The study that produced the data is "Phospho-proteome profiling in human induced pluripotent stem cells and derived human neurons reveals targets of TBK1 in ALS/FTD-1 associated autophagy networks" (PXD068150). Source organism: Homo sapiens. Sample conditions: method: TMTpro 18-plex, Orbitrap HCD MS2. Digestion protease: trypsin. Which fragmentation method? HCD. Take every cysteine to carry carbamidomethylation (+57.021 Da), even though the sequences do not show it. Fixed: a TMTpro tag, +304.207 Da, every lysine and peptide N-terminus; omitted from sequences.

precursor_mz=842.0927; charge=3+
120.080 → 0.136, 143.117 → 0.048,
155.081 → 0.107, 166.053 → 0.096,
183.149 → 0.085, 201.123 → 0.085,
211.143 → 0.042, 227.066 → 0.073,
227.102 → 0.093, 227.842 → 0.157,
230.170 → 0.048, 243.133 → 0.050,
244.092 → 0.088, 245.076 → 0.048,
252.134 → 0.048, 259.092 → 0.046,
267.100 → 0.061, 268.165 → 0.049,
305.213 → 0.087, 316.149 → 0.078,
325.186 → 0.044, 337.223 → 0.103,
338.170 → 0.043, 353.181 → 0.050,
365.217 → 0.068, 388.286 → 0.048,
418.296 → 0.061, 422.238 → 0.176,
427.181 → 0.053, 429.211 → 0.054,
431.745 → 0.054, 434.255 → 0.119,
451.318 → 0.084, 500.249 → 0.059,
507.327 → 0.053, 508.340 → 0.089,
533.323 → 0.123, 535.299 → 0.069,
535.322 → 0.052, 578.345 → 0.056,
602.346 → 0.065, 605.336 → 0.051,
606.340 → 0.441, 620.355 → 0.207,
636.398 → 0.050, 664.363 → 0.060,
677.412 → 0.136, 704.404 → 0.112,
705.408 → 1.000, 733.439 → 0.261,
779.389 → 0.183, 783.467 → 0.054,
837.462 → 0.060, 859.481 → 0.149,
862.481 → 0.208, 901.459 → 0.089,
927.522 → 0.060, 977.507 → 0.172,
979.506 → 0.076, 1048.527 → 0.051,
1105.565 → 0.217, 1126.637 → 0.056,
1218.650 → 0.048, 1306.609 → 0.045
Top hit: IDSLEDQIEEFSKDTM(+15.99)
Assignment confidence: 99%
Mods: oxidation on M16; Chemical formula: C96[13C]14H176N20[15N]4O40S; Precursor error: +0.6 ppm; Backbone bonds with an ion: 12 of 15; Taxon: Homo sapiens; Peptide ends: one end was not made by the enzyme; Residues the ladder does not order: S12-D14
Ion assignments:
120.080 → 0.136 imm. F, 143.117 → 0.048 unassigned,
155.081 → 0.107 unassigned, 166.053 → 0.096 y1+,
183.149 → 0.085 unassigned, 201.123 → 0.085 unassigned,
211.143 → 0.042 unassigned, 227.066 → 0.073 unassigned,
227.102 → 0.093 unassigned, 227.842 → 0.157 unassigned,
230.170 → 0.048 unassigned, 243.133 → 0.050 unassigned,
244.092 → 0.088 unassigned, 245.076 → 0.048 unassigned,
252.134 → 0.048 unassigned, 259.092 → 0.046 unassigned,
267.100 → 0.061 y2+, 268.165 → 0.049 unassigned,
305.213 → 0.087 intact tag, 316.149 → 0.078 internal-DSL,
325.186 → 0.044 unassigned, 337.223 → 0.103 unassigned,
338.170 → 0.043 unassigned, 353.181 → 0.050 unassigned,
365.217 → 0.068 unassigned, 388.286 → 0.048 unassigned,
418.296 → 0.061 b1+, 422.238 → 0.176 unassigned,
427.181 → 0.053 unassigned, 429.211 → 0.054 unassigned,
431.745 → 0.054 unassigned, 434.255 → 0.119 unassigned,
451.318 → 0.084 unassigned, 500.249 → 0.059 unassigned,
507.327 → 0.053 unassigned, 508.340 → 0.089 unassigned,
533.323 → 0.123 b2+, 535.299 → 0.069 unassigned,
535.322 → 0.052 unassigned, 578.345 → 0.056 unassigned,
602.346 → 0.065 b3-H2O+, 605.336 → 0.051 unassigned,
606.340 → 0.441 unassigned, 620.355 → 0.207 b3+,
636.398 → 0.050 unassigned, 664.363 → 0.060 unassigned,
677.412 → 0.136 unassigned, 704.404 → 0.112 unassigned,
705.408 → 1.000 unassigned, 733.439 → 0.261 b4+,
779.389 → 0.183 unassigned, 783.467 → 0.054 unassigned,
837.462 → 0.060 y5-CH4SO+, 859.481 → 0.149 unassigned,
862.481 → 0.208 b5+, 901.459 → 0.089 y5+,
927.522 → 0.060 unassigned, 977.507 → 0.172 b6+,
979.506 → 0.076 unassigned, 1048.527 → 0.051 y6+,
1105.565 → 0.217 b7+, 1126.637 → 0.056 unassigned,
1218.650 → 0.048 b8+, 1306.609 → 0.045 y8+